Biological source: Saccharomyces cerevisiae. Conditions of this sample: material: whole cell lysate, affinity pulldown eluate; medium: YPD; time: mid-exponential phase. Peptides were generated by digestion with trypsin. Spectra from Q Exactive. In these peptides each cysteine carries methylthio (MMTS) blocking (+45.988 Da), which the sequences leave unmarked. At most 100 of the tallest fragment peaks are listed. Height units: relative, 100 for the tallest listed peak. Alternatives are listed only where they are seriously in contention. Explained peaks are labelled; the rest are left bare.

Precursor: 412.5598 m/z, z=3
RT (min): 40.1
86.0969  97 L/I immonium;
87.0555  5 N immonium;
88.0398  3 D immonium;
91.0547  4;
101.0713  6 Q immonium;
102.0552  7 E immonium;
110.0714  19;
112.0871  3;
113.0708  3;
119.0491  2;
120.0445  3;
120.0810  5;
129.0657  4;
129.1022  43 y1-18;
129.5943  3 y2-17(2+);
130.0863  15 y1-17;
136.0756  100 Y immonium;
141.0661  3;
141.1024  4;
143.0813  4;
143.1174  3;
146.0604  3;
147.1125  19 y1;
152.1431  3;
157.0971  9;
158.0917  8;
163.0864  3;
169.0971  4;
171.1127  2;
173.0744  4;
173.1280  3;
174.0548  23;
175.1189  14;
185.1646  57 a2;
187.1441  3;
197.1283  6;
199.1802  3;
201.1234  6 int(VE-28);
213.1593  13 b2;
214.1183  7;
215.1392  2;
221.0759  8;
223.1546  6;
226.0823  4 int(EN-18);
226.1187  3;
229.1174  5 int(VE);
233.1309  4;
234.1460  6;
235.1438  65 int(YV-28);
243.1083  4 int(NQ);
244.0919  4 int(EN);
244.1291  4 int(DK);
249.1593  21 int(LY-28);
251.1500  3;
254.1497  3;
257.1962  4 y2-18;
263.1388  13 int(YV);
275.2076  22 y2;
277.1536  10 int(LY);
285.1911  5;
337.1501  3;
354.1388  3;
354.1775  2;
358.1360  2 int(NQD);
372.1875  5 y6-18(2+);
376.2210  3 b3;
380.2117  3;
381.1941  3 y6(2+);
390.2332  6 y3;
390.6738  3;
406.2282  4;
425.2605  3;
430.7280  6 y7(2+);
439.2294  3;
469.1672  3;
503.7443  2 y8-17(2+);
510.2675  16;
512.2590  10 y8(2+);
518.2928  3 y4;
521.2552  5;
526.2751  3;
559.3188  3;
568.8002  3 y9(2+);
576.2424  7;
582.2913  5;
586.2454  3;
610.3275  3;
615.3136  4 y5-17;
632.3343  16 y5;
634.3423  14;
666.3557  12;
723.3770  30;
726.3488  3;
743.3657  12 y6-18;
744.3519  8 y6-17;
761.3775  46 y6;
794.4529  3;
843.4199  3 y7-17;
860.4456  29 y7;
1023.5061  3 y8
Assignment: VLYVENQDKK
Conf.: almost certain, 99%
Monoisotopic mass: 1234.6558 Da; Precursor mass error: +1.5 ppm; Bond coverage: 9 of 9; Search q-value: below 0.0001; Neutral mass: 1234.658 Da; Order taken from the database: none